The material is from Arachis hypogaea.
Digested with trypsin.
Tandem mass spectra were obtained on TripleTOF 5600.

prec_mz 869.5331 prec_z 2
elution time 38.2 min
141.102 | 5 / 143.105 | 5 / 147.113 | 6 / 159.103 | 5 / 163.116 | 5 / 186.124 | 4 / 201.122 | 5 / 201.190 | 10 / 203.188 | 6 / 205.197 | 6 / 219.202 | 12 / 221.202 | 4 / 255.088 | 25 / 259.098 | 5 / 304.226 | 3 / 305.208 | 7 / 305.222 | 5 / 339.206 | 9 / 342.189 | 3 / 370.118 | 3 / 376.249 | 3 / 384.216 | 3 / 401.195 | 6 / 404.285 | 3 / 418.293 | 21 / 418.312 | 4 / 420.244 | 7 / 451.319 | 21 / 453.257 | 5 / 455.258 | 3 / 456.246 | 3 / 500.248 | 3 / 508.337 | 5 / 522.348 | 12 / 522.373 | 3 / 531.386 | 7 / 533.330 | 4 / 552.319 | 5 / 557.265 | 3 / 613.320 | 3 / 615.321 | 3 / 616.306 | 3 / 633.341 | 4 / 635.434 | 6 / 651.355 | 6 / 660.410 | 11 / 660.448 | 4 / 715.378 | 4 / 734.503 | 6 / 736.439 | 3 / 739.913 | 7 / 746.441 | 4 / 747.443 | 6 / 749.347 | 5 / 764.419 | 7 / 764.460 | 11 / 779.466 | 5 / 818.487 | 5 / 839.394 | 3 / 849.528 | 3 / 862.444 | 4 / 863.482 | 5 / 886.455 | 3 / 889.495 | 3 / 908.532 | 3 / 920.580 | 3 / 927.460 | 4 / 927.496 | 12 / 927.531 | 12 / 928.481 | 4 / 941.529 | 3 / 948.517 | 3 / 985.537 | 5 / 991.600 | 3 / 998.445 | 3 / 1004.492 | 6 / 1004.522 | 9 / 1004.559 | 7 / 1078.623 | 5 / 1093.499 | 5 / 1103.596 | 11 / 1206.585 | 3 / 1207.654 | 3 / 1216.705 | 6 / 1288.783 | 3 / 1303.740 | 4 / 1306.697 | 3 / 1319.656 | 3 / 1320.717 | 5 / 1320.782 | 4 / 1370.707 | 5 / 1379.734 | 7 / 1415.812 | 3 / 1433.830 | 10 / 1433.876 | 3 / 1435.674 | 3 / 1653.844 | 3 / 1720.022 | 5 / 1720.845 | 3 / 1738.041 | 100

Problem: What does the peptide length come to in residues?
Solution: 11 residues in total.

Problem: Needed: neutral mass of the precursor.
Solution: 1737.052 Da, i.e. (m/z − 1.00728) × 2.

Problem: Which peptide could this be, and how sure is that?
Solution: (itraq8)-LLESAADVIAK(itraq8)
Probability: 0.99

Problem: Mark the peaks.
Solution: {"precursor": 1738.041, "b1": 418.293, "y1": 451.319, "y2": 522.348, "b8": 1103.596, "b3": 660.410, "b2": 531.386, "cleaved tag": 305.208, "b7": 1004.559, "b9": 1216.705, "b4": 747.443, "y4": 734.503, "y3": 635.434, "b5": 818.487, "y8": 1078.623, "y10-NH3": 1303.740, "y10": 1320.782, "y9": 1207.654, "y6": 920.580, "y5": 849.528, "y7": 991.600}

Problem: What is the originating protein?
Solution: AP-4 complex subunit epsilon (Ahy_Scaffold1g107287, A0A444WV44), residues 322 to 332.